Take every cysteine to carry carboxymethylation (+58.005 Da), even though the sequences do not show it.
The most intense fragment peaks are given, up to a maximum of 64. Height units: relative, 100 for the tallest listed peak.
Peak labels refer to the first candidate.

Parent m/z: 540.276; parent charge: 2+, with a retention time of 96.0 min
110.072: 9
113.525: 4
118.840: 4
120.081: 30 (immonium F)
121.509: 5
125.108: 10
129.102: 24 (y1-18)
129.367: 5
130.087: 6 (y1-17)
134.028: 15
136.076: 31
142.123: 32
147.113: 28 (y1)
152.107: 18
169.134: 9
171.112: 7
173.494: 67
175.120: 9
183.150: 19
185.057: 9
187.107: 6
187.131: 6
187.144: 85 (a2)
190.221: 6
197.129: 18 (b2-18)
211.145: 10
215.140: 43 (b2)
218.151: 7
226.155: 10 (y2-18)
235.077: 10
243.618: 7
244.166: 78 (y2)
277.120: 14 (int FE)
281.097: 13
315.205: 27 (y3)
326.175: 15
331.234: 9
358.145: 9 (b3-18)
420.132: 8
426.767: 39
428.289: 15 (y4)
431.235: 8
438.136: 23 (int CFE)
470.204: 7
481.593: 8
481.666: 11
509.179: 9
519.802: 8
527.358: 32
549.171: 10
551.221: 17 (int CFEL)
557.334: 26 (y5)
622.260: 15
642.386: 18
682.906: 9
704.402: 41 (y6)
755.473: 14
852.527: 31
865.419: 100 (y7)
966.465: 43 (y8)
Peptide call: LTCFELAPK
Assignment confidence: 0.99
Modifications: only the fixed ones | Theoretical neutral mass: 1078.5369 Da | Intensity explained: 53% | Protein: Gamma-interferon-inducible protein 16 (IFI16, Q16666) | Protein positions: 735-743 | Taxon: Homo sapiens | Observed mass: 1078.537 Da | Stretches of unproven order: none

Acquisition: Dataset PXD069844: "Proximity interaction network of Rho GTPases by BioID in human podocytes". Taxon: Homo sapiens. Recorded for this sample: material: immortalized podocytes, streptavidin pulldown; treatment: BioID bait Rac1; genotype: wild type. The proteins were cleaved with trypsin. Instrument used: Orbitrap Fusion.